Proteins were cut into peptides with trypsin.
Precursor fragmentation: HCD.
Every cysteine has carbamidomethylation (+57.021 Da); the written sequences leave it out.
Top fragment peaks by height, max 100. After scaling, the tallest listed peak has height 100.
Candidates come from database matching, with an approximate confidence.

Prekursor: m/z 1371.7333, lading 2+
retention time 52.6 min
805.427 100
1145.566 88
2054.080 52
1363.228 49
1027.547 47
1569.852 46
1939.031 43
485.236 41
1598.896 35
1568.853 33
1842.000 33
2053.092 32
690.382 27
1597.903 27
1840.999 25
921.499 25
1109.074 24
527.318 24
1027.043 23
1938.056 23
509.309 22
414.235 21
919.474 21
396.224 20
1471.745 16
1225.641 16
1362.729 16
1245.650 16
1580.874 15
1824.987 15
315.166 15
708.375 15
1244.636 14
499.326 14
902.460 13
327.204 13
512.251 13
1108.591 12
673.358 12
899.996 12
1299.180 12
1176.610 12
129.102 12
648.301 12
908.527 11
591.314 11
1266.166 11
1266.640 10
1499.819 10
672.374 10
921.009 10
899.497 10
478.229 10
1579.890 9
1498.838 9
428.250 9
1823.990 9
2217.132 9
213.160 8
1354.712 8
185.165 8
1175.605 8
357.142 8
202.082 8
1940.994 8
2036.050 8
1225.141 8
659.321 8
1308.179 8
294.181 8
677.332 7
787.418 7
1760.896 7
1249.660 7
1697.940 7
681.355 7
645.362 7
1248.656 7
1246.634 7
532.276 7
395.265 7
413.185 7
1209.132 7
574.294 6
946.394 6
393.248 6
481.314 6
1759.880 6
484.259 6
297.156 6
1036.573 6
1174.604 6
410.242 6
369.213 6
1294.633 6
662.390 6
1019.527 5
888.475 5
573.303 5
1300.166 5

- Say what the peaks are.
  294.181 [y2+ +FK] | 393.248 [y3+ +V] | 708.375 [y6+ +PSM] | 805.427 [y7+ +P] | 919.474 [y8+ +N] | 1145.566 [y10+ +PE] | 1244.636 [y11+ +V] | 1568.853 [y14+ +PVK] | 1840.999 [y17+ +GSK] | 921.009 [y17++] | 2053.092 [y19+ +PD] | 1027.043 [y19++] | 213.160 [b2+ +LV] | 327.204 [b3+ +N] | 414.235 [b4+ +S] | 527.318 [b5+ +L] | 690.382 [b6+ +Y] | 902.460 [b8+ +PD] | 1174.604 [b11+ +GSK] | 1498.838 [b14+ +PVK] | 1597.903 [b15+ +V] | 1823.990 [b17+ +PE] | 1175.605 [b22++] | 1225.141 [b23++ +V] | 129.102 [y1-H2O+] | 787.418 [y7-H2O+] | 1354.712 [y12-H2O+] | 2036.050 [y19-NH3+] | 396.224 [b4-H2O+] | 509.309 [b5-H2O+] | 672.374 [b6-H2O+] | 673.358 [b6-NH3+] | 1579.890 [b15-H2O+] | 1580.874 [b15-NH3+] | 185.165 [a2+] | 499.326 [a5+] | 662.390 [a6+] | 1362.729 [p-H2O++] | 1363.228 [p-NH3++] | 202.082 [int. NS] | 297.156 [int. NSL-H2O] | 315.166 [int. NSL] | 357.142 [int. PDGS] | 413.185 [int. PPSM] | 478.229 [int. NSLY] | 485.236 [int. PDGSK] | 512.251 [int. PPSMV] | 659.321 [int. PPSMVF] | 1027.547 [y19++ M+1] | 1225.641 [b23++ M+1] | 1569.852 [y14+ M+1] | 1598.896 [b15+ M+1] | 1824.987 [b17+ M+1] | 1842.000 [y17+ M+1] | 2054.080 [y19+ M+1]

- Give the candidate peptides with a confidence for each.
  LVNSLYPDGSKPVKVPENPPSMVFK
Match probability: 0.99

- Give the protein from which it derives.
  Transgelin (TAGLN, Q01995), residues 65 to 89.

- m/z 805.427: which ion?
  At m/z 805.427 the ion is y7+, which denotes the last 7 residues (PPSMVFK), charge 1+.